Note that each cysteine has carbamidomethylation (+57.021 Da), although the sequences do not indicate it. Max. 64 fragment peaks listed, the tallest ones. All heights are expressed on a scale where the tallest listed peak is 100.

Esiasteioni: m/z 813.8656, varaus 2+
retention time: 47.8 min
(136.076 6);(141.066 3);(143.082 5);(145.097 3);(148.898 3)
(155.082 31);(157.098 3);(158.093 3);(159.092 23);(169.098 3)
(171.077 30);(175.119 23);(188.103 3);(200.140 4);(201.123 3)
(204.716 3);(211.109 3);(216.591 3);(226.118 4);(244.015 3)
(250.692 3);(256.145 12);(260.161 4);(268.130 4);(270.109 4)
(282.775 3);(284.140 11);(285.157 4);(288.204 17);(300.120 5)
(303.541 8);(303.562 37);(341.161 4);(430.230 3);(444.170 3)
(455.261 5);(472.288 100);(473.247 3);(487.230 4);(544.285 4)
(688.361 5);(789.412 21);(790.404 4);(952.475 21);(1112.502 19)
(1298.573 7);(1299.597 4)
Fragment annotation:
  175.119 y_1
  472.288 y_4
  688.361 y_6
  789.412 y_7
  952.475 y_8
  1112.502 y_9
  158.093 y_1-NH3
  455.261 y_4-NH3
  155.082 internal GP
  201.123 internal TV
  256.145 internal PW-CO
  284.140 internal PW
  341.161 internal GPW
  444.170 internal PWC
  136.076 imm(Y)
  159.092 imm(W)
Call: SSGPWCYTTDPTVR, 0.99
Formula: C70H103N19O24S; Monoisotopic mass: 1625.7144 Da; Precursor error: +1.4 ppm; Explained intensity: 61%; Cleavages seen: 6 of 13; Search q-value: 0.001; Source protein: Prothrombin (F2, F7BFJ1); Position in protein: 165-178; Cleavage: one end was not made by the enzyme; Order not shown by the fragments: S1-W5, T9-D10, P11-V13

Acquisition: Material from Equus caballus was analysed. Conditions of this sample: material: dentin. Enzyme: trypsin. Data were collected on Q Exactive HF.